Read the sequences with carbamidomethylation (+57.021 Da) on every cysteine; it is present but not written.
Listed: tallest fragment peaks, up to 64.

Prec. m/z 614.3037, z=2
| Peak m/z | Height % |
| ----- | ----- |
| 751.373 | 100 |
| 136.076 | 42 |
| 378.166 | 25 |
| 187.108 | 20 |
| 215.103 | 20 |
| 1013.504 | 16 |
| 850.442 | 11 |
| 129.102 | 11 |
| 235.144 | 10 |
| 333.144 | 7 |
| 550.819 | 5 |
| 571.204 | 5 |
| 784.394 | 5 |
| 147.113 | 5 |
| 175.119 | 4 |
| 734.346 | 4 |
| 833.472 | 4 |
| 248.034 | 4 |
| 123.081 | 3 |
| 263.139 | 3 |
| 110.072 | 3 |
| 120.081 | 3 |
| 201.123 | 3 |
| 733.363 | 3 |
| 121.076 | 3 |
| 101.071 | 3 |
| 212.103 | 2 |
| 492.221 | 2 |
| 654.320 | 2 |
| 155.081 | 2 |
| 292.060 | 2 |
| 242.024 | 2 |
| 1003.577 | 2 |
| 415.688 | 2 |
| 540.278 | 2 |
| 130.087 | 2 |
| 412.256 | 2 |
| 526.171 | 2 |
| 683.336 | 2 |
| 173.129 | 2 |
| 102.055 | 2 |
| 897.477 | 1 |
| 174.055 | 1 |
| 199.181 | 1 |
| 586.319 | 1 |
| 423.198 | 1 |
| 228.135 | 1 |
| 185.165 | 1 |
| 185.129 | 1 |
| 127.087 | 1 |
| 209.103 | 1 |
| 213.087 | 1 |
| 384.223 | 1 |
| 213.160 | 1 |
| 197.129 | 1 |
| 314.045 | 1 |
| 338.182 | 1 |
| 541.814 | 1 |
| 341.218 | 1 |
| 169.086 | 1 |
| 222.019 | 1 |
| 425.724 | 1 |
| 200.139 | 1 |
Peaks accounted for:
- 751.373: y6
- 136.076: imm. Y
- 378.166: b3
- 187.108: a2
- 215.103: b2
- 1013.504: y8
- 850.442: y7
- 235.144: int VY-CO
- 175.119: y1
- 734.346: y6-NH3
- 263.139: int VY
- 733.363: y6-H2O
- 212.103: int PN
- 654.320: y5
- 540.278: y4
- 197.129: int VP
- 338.182: y2
- 425.724: y7^2
Assignment: DVYVPNTTYR
How sure: 99%
Runners-up: none close
Molecular formula: C55H82N14O18
Bonds covered: 7 of 9
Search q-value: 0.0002
Protein: Dedicator of cytokinesis protein 7 (DOCK7, Q96N67)
Location: 552-561
Taxon: Homo sapiens
Precursor neutral mass: 1226.593 Da

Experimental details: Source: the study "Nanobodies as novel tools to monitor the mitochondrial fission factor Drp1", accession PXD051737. Sample source (organism): Homo sapiens. The sample: strain: U2OS; material: cell lysate pull-down (bound fraction); extract: nanotrap immunoprecipitation. Proteolytic enzyme: trypsin. Spectra were acquired on Q Exactive HF. Fragment peaks have been charge-reduced to 1+ wherever their charge could be determined.